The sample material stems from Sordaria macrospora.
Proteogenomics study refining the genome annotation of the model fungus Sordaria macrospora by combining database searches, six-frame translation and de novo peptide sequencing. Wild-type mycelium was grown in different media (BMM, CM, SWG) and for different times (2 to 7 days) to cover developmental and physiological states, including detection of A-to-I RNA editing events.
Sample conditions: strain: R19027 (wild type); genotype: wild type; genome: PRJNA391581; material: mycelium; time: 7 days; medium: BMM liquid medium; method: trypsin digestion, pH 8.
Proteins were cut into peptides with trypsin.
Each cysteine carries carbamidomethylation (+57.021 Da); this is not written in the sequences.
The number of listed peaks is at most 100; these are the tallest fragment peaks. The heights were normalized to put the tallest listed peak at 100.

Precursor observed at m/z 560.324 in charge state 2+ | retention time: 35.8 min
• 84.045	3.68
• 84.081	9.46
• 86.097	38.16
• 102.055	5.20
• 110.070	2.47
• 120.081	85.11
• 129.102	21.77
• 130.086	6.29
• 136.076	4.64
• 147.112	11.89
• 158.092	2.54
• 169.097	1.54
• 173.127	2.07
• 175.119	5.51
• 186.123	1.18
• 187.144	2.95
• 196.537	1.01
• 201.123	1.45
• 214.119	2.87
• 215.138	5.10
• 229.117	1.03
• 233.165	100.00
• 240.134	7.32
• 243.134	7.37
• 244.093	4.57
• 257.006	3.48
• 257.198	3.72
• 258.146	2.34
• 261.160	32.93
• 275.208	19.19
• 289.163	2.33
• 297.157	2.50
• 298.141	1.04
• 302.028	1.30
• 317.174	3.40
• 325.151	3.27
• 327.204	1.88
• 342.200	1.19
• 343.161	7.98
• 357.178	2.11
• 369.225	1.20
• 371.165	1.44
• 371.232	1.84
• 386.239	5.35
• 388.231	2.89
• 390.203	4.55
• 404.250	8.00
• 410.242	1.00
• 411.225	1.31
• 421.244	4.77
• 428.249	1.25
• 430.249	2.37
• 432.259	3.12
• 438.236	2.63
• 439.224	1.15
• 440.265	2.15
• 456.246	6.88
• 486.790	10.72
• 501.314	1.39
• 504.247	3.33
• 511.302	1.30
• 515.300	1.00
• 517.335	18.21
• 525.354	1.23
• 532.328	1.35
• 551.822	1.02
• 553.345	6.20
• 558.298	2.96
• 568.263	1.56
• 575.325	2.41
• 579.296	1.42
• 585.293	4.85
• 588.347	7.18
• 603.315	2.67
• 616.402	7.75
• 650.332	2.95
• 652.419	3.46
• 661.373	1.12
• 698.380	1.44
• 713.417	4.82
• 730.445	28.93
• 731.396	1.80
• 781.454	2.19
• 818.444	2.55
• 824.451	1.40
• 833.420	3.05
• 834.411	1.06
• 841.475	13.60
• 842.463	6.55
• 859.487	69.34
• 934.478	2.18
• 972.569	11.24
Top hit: FLENVLEKK
Match probability: 0.99
Next best: nothing close
Modifications: none; Calculated monoisotopic mass: 1118.6336 Da; Bonds covered: 8 of 8; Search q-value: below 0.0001; Protein match: Large ribosomal subunit protein uL22 (SMACR_02562, A0A8S8ZDH9); Species: Sordaria macrospora; Observed mass: 1118.633 Da; Order taken from the database: none
Peaks accounted for:
mz,ion
84.05,Imm-E-H2O
84.08,Imm-K-NH3
86.10,Imm-L/I
102.06,Imm-E
120.08,Imm-F
129.10,y1-H2O
130.09,y1-NH3
147.11,y1
186.12,internal NV-CO
214.12,internal NV
215.14,internal LE-CO
233.17,a2
240.13,internal EK-H2O
243.13,internal LE
244.09,internal EN
257.20,y2-H2O
258.15,internal EK
261.16,b2
275.21,y2
325.15,internal ENV-H2O
327.20,internal NVL
342.20,internal VLE
343.16,internal ENV
357.18,internal LEN
371.23,internal LEK
386.24,y3-H2O
390.20,b3
404.25,y3
421.24,y7-H2O²⁺
430.25,y7²⁺
456.25,internal LENV
486.79,y8²⁺
504.25,b4
517.34,y4
603.32,b5
616.40,y5
698.38,b6-H2O
713.42,y6-NH3
730.45,y6
841.48,y7-H2O
842.46,y7-NH3
859.49,y7
972.57,y8
Probably mixed in: RPVSIVESCAM(+15.99)ASVR, 3+, precursor 559.95. Ions: y1 175.12, y4 432.26, b4 440.27, b5 553.35, y5 579.30, y6 650.33, b6 652.42, b7 781.45